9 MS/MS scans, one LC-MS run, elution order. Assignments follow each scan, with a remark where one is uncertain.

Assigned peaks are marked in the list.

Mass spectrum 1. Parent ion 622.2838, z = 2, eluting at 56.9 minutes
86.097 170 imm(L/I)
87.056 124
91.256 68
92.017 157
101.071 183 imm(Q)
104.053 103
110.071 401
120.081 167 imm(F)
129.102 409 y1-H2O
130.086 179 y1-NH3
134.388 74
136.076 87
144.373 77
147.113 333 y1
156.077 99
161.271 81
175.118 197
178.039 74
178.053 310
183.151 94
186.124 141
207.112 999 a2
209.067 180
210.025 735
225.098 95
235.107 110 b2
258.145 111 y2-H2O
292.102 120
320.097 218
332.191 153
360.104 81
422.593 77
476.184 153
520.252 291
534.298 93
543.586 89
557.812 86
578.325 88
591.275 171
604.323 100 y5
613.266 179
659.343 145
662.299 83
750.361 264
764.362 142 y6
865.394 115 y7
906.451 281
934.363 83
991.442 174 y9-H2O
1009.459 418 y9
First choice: SFGSTC[+57.0215]QLSEK 90%
Modified residues: carbamidomethylation on C6
Chemical formula: C51H82N14O20S

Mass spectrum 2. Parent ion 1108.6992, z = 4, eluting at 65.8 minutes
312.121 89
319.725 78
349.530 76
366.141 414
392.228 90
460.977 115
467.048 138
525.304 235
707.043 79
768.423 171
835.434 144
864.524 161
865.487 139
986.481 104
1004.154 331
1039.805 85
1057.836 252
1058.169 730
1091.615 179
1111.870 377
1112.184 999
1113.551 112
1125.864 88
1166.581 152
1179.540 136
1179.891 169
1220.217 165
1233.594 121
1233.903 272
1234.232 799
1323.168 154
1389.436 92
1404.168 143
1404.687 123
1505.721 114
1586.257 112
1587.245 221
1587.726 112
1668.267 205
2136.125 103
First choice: unknown

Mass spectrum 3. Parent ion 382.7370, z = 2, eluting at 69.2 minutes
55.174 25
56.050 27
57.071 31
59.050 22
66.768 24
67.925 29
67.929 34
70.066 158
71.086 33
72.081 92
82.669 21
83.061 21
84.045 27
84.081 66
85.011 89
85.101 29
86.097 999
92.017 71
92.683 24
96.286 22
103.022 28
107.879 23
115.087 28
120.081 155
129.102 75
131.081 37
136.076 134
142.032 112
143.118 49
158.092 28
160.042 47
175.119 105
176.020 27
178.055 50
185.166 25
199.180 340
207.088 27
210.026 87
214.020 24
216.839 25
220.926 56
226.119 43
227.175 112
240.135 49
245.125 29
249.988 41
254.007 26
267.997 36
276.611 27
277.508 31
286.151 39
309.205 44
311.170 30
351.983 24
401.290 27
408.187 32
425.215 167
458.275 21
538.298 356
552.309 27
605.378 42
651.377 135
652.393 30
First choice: none found

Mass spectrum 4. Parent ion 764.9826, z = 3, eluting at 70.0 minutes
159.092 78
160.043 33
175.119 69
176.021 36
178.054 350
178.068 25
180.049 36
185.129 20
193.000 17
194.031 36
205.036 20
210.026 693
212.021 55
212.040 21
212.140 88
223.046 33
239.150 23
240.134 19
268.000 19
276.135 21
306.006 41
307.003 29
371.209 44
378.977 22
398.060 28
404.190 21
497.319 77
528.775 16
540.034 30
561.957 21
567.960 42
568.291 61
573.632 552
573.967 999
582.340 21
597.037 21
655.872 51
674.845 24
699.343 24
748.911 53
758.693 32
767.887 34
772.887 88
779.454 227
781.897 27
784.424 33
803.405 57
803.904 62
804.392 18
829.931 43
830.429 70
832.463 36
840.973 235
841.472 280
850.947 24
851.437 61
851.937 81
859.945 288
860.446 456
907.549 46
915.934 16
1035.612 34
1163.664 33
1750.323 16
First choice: no reliable match

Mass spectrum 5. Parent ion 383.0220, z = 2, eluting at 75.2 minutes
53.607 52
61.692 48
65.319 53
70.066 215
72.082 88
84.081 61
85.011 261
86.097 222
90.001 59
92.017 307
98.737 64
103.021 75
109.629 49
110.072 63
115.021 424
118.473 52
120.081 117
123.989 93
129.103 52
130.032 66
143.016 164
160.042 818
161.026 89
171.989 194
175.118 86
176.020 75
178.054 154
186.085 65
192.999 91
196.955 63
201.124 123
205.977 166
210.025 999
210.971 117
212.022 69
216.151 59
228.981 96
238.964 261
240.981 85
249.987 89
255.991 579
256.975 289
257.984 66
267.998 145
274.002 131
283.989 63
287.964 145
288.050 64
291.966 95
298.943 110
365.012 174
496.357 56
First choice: unassigned

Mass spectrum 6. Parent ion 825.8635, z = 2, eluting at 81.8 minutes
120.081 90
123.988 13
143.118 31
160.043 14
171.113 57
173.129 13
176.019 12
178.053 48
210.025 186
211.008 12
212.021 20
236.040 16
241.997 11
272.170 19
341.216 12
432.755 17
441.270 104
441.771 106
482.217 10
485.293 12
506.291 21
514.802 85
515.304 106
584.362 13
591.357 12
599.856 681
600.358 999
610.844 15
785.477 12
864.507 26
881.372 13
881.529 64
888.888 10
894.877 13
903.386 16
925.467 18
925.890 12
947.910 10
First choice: not identified

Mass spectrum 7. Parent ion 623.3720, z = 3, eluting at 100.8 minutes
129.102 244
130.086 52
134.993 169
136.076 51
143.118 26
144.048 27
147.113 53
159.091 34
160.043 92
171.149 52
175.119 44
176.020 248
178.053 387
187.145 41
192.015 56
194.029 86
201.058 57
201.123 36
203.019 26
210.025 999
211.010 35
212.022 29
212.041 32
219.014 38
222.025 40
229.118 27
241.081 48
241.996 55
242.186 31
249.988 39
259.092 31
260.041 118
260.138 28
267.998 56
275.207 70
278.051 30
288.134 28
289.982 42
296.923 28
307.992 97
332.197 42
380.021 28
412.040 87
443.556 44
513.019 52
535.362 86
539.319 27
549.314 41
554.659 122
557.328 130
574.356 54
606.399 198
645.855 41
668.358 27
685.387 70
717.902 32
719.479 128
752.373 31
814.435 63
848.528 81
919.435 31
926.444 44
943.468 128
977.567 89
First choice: not identified

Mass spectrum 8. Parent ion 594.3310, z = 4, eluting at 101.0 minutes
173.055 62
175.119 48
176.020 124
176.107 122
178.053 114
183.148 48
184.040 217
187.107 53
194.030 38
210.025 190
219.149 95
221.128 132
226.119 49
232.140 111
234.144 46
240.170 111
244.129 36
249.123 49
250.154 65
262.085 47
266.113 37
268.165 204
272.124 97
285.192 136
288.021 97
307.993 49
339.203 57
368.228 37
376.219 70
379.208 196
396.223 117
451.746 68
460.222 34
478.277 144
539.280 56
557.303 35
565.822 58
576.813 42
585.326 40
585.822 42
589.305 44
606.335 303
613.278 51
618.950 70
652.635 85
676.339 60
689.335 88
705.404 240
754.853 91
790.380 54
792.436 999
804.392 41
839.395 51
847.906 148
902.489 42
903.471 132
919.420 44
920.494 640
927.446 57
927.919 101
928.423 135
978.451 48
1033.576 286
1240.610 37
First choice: no confident match
Seems to contain ions of: GDVFTC[+57.0215]SVMHEALHNHYTQK (4+, m/z 594.27): b2 = 173.055 | b3 = 272.124 | y3 = 376.219 | y4 = 539.280 | y5 = 676.339 | y6 = 790.380 | y7 = 927.446 | y10 = 1240.610

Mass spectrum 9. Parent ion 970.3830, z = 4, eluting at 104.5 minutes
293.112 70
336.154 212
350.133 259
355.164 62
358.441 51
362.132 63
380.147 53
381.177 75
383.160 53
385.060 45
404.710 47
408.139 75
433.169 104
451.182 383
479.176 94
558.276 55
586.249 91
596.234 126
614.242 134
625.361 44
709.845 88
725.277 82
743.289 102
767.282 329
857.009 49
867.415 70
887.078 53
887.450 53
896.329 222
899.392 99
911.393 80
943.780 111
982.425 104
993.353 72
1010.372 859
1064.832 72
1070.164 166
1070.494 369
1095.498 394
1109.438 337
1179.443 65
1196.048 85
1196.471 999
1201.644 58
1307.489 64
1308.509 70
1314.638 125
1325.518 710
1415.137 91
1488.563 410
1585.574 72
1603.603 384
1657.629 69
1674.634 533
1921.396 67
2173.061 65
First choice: unknown

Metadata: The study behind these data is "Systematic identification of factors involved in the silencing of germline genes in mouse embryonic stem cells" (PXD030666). The sample material stems from Mus musculus. The study seeks factors that silence germline genes in mouse embryonic stem cells, using a genome-wide CRISPR knockout screen with a Dazl-GFP reporter. For proteomics, endogenous USP7 was immunoprecipitated from wild-type and Usp7-knockout embryonic stem cells in three independent experiments. The knockout cells serve as the negative control for identifying USP7 interactors. Enzyme: trypsin. Recorded on Q Exactive Plus.